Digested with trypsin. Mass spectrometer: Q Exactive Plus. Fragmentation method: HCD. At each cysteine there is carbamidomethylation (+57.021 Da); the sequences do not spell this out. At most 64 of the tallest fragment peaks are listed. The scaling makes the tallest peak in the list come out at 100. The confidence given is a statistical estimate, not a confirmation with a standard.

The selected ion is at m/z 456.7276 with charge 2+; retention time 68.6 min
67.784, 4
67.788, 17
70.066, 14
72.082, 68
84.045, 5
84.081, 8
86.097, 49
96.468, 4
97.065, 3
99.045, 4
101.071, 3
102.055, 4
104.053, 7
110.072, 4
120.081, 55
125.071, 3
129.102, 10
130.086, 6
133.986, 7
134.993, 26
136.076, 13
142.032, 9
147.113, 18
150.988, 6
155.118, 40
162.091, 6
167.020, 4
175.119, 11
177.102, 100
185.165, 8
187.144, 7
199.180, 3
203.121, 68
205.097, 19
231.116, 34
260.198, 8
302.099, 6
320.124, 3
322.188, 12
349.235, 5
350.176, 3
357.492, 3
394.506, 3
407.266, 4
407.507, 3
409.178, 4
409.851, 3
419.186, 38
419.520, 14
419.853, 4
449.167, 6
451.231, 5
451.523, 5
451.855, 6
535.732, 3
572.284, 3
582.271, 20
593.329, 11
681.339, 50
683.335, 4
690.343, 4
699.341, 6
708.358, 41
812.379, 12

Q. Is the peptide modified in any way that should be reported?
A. No, none to report.

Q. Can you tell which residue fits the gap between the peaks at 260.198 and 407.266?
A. A gap of 147.068 fits phenylalanine (F), residue mass 147.068.

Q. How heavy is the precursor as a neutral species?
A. Subtract 1.00728 from the m/z and multiply the result by 2: 911.441 Da.

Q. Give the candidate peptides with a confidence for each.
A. GFDGEFLK 95%

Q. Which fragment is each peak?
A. 177.10 a2, 120.08 F immonium, 86.10 L/I immonium, 708.36 y6, 205.10 b2, 147.11 y1, 593.33 y5, 129.10 y1-H2O, 260.20 y2, 84.08 K-NH3 immonium, 449.17 FDGE internal, 130.09 y1-NH3, 302.10 DGE internal, 84.05 E-H2O immonium, 690.34 y6-H2O, 407.27 y3, 102.06 E immonium, 320.12 b3

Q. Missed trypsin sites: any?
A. Missed cleavages: none.

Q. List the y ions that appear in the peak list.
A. y1, y2, y3, y5 and y6.